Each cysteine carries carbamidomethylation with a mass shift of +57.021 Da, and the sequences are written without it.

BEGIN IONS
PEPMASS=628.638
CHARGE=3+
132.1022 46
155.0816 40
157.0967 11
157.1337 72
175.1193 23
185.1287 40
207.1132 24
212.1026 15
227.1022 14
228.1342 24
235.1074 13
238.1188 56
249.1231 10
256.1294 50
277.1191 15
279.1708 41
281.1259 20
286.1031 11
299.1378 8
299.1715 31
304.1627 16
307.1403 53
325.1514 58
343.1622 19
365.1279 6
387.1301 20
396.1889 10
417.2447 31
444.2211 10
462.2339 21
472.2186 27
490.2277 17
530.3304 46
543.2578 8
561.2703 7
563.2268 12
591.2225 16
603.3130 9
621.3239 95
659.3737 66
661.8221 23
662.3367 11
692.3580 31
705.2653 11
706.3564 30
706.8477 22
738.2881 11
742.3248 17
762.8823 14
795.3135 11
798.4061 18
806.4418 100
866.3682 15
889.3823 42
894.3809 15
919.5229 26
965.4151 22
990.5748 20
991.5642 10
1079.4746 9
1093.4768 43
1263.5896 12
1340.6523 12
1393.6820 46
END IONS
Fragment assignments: y1 (132.10); a2 (157.13); b2 (185.13); int(GVA) (228.13); int(PGT-H2O) (238.12); int(PGT) (256.13); y2 (279.17); b3 (299.17); int(PGTS) (343.16); int(CGF) (365.13); int(PGTSF) (490.23); int(PECGF) (591.22); y6-H2O (603.31); y6 (621.32); y7 (692.36); int(PECGFF) (738.29); b7 (742.32); b8 (889.38); b10 (1093.48); b12 (1263.59)
Best candidate: AINPECGFFGVAPGTSFL
How sure: very high
Formula: C87H126N20O25S | Calculated monoisotopic mass: 1882.8924 Da | Backbone bonds with an ion: 9 of 17 | Neutral mass: 1882.892 Da | Cleavage: one end was not made by the enzyme | Residues whose order the peaks leave open: A1-I2, P4-G7, F9-G10, P13-S16

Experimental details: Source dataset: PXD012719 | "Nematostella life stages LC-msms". Sample source (organism): Nematostella vectensis. Digestion was done with trypsin. Spectra from Q Exactive. Processing: isotope clusters collapsed and converted to charge 1; other peaks left as measured.